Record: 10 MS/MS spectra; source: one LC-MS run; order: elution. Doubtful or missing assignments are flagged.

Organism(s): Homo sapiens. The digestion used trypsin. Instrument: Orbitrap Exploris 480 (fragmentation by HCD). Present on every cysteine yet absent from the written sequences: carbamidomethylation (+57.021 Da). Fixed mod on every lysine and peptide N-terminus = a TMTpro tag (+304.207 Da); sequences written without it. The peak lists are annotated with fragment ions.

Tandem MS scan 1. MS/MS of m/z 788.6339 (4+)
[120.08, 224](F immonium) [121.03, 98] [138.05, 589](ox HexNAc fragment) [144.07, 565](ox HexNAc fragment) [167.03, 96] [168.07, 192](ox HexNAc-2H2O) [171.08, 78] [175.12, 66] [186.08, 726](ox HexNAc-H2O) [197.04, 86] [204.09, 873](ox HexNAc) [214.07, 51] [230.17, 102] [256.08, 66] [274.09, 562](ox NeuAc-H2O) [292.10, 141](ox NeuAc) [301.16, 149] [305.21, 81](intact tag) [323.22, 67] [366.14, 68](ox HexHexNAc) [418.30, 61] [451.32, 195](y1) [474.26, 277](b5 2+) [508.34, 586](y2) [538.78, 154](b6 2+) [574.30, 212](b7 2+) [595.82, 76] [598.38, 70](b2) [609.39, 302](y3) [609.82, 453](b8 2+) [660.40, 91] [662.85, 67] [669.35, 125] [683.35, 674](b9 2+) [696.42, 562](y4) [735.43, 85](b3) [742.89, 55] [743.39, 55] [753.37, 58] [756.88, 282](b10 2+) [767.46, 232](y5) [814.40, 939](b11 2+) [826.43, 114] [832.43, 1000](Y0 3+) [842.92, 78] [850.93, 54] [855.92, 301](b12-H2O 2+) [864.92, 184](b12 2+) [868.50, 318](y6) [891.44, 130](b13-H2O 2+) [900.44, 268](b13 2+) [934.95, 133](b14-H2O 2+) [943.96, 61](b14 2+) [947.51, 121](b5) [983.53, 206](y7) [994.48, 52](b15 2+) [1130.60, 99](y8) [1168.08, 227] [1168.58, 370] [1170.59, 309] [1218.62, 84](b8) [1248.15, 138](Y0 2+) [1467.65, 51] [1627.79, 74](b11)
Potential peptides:
  HRHPDEAAFFDTASTGK with O-linked sugar of composition HexNAc1Hex1NeuAc1 (+656.228 Da) (unlocalised) | 90%
Observed mass: 3150.506 Da

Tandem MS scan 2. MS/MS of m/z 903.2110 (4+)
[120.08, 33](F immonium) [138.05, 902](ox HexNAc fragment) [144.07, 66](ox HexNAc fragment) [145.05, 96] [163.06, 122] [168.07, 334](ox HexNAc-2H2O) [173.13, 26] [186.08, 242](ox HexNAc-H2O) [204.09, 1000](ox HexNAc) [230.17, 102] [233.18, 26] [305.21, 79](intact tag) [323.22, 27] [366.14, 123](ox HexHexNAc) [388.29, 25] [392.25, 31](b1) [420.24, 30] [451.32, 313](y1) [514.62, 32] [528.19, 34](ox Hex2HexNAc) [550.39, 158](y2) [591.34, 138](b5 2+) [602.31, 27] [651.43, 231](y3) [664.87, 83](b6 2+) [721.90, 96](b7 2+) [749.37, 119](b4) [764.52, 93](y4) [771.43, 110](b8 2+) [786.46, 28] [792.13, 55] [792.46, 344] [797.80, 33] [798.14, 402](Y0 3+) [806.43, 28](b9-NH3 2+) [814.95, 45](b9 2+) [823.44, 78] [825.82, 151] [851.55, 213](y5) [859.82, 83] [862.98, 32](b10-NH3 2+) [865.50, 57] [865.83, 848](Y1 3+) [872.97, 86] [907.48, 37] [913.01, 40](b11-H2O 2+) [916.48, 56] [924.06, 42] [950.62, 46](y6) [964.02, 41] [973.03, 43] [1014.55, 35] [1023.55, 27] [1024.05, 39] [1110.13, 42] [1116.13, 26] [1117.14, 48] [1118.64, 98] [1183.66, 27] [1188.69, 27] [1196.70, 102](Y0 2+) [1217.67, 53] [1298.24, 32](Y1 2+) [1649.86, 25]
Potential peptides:
  SQNDKFN(HexNAc2Hex5)VSLTVK picked at isotope +1 | 90%
Chemical formula: C134[13C]21H257N23[15N]6O66
Cleavages seen: 10 of 12
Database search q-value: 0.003
Protein's organism: Homo sapiens
Observed mass: 3608.815 Da (M+1 peak)

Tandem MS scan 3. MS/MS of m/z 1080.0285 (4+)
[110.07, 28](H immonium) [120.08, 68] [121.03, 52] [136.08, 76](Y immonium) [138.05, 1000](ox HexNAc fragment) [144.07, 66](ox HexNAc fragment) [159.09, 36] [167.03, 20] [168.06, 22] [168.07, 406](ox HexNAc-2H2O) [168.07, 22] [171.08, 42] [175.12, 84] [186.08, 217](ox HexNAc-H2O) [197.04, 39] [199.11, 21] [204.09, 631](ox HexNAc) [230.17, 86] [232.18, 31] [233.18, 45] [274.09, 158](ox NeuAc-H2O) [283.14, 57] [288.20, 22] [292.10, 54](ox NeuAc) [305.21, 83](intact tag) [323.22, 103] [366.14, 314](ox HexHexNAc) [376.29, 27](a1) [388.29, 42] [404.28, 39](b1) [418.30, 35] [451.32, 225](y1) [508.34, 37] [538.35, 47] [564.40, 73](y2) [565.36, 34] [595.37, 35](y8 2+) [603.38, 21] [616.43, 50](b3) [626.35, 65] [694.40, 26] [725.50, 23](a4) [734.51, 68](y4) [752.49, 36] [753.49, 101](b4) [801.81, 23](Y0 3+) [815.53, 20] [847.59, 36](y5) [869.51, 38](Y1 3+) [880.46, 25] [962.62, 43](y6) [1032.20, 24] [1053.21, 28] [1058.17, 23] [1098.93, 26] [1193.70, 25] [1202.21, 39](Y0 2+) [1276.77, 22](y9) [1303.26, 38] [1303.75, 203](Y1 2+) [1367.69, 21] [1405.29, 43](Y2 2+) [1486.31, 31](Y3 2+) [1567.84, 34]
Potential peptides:
  VVLHPN(HexNAc4Hex5NeuAc1)YSQVDIGLIK | 90%
Chemical formula: C172[13C]14H304N28[15N]4O82
Cleavages seen: 10 of 15
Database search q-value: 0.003
Protein's organism: Homo sapiens
Observed mass: 4316.085 Da

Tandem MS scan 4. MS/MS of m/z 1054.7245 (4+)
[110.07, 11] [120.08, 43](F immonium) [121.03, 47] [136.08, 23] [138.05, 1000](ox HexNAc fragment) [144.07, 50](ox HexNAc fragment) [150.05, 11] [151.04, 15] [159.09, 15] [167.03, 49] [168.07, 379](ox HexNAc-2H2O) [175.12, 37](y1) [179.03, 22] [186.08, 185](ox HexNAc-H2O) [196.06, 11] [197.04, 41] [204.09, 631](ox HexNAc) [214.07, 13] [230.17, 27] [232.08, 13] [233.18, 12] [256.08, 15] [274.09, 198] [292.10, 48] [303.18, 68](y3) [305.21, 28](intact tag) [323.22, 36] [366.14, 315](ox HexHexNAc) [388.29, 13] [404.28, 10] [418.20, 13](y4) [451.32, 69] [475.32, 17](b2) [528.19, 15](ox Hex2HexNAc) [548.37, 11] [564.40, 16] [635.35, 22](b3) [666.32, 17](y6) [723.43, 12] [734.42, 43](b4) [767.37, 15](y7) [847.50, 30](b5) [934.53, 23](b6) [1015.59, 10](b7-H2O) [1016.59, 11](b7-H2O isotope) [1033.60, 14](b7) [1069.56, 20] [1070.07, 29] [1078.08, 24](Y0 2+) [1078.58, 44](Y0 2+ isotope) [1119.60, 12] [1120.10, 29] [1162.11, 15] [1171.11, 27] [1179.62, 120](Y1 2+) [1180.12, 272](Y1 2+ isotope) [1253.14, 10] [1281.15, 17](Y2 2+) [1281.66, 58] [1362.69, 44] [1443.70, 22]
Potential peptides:
  GLCVLSVGANLTTFDGAR carrying about 2061 Da of N-glycan of unsettled composition | 90%
Observed mass: 4214.869 Da

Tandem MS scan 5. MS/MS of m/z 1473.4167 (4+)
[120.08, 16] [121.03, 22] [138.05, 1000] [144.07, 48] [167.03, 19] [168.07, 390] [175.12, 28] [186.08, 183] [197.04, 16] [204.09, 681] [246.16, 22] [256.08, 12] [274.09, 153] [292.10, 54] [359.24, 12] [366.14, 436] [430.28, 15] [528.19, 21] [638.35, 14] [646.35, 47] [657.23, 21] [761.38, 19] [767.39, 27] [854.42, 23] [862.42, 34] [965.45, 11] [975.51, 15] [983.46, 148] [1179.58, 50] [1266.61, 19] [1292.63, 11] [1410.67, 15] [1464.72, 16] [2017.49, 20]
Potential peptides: no confident match
Observed mass: 5889.638 Da

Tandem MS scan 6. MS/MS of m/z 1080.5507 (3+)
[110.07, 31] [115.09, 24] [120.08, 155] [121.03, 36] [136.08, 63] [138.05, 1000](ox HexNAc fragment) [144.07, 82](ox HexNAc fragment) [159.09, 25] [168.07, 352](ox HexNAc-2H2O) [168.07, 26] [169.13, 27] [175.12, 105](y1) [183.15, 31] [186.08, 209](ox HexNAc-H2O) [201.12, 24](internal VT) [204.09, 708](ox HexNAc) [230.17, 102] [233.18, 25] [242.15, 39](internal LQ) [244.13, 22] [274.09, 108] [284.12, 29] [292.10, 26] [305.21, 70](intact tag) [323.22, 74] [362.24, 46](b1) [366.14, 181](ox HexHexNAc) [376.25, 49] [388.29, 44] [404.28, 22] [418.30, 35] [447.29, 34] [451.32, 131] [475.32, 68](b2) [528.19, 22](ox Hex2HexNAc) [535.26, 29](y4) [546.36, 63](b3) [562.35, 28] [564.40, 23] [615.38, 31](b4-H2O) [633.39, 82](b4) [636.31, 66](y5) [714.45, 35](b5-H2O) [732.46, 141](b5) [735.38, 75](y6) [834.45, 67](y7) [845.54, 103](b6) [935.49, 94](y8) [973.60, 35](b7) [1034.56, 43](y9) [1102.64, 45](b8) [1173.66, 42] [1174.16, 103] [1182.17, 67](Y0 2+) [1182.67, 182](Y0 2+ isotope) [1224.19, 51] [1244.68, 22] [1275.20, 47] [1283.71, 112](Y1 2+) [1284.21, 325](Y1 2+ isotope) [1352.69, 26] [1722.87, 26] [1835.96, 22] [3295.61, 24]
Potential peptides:
  GIASVLQELNVTVVTSLCR carrying about 876 Da of N-glycan of unsettled composition | 90%
Observed mass: 3238.630 Da

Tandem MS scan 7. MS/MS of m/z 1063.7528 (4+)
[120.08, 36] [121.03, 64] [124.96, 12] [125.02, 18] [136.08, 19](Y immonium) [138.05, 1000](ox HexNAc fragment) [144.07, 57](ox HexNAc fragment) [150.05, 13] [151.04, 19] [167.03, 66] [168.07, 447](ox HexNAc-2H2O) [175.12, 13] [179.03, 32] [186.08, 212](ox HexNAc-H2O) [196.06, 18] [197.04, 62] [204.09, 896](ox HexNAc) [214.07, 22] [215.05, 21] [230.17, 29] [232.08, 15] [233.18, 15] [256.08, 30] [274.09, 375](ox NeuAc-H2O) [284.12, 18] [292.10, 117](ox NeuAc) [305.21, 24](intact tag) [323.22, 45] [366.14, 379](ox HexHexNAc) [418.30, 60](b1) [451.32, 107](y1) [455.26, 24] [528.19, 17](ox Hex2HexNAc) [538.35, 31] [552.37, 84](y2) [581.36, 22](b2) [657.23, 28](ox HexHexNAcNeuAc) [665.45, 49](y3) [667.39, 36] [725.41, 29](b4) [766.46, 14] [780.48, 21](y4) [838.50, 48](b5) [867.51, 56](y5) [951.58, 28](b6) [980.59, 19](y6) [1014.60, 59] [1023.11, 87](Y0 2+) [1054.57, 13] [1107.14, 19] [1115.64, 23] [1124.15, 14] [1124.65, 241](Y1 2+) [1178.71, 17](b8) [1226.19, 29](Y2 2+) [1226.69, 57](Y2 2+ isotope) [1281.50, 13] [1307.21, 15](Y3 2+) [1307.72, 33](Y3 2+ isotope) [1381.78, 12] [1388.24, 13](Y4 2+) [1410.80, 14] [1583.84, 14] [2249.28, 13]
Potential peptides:
  IYSGILN(HexNAc4Hex5NeuAc2)LSDITK picked at isotope +2 | 90%
Chemical formula: C165[13C]14H295N23[15N]4O88
Cleavages seen: 11 of 12
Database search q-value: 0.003
Protein's organism: Homo sapiens
Observed mass: 4250.982 Da (M+2 peak)

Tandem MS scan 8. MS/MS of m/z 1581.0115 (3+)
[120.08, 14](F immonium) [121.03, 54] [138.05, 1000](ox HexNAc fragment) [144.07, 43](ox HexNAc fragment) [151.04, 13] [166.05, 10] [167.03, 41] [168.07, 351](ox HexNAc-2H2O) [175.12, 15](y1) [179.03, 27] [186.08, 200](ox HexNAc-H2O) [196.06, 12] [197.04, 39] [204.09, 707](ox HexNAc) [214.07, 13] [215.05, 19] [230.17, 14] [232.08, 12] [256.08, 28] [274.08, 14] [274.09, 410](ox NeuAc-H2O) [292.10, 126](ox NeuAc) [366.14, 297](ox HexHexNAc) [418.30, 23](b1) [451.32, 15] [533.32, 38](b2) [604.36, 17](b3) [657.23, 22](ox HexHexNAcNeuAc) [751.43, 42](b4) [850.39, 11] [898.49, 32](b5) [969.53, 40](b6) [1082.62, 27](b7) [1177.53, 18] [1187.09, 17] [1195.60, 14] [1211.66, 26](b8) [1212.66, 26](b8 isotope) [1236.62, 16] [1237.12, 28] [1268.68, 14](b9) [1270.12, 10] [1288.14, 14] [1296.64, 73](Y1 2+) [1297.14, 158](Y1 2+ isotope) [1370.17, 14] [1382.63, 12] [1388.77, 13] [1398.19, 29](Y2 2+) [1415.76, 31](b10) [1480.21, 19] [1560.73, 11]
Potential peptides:
  LDAFFALEGFPTEPNSSSR with an N-glycan of about 2352 Da, composition not settled | 90%
Observed mass: 4740.013 Da

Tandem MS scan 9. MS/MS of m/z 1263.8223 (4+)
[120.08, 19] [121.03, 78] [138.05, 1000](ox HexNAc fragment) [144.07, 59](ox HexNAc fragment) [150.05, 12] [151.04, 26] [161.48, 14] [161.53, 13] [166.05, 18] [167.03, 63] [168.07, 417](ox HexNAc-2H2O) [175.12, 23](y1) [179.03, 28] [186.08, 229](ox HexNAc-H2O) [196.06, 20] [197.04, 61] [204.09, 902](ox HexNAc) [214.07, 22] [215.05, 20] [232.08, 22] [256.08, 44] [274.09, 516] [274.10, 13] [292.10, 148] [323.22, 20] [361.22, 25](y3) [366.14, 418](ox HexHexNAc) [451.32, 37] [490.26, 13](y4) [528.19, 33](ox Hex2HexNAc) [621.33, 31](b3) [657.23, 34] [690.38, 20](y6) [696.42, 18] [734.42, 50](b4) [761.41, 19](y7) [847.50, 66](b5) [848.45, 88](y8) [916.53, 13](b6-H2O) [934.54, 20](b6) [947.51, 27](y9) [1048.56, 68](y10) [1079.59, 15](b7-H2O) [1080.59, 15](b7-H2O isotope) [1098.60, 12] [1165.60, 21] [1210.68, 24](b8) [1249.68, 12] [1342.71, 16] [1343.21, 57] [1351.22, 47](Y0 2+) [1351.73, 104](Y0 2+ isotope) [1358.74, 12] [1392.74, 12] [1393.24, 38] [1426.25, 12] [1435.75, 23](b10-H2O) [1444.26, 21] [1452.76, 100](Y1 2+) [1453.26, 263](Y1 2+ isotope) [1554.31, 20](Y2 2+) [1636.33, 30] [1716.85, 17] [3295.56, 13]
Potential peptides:
  GCVLLSYLNETVTVSASLESVR carrying about 2351 Da of N-glycan of unsettled composition | 90%
Observed mass: 5051.260 Da

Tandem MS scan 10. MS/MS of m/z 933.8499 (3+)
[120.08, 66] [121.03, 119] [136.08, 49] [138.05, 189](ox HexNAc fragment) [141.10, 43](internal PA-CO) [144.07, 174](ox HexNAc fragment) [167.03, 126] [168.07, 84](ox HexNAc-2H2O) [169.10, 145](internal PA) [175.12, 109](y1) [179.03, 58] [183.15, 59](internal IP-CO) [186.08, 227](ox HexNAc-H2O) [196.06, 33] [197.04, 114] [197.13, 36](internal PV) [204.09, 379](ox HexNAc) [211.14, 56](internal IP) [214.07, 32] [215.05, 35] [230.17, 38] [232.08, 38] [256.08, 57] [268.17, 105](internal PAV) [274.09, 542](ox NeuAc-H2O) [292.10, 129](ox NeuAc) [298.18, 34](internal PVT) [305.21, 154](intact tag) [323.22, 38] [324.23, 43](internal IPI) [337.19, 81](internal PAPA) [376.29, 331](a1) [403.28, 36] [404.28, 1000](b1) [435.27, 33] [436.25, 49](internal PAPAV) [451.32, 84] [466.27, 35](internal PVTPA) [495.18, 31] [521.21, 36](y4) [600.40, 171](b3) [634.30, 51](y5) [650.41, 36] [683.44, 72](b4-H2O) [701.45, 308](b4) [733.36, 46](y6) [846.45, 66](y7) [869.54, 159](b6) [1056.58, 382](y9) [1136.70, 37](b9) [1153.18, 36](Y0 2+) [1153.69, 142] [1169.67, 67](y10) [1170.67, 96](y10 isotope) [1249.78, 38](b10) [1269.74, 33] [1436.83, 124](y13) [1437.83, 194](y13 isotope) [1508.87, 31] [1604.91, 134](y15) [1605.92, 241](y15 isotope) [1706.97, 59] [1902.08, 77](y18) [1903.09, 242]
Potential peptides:
  VPVT(O-HexNAc1NeuAc1)PAPAVIPILVIACDR | 90%
Chemical formula: C119[13C]7H212N26[15N]2O40S
Cleavages seen: 11 of 18
Protein's organism: Homo sapiens
Observed mass: 2798.528 Da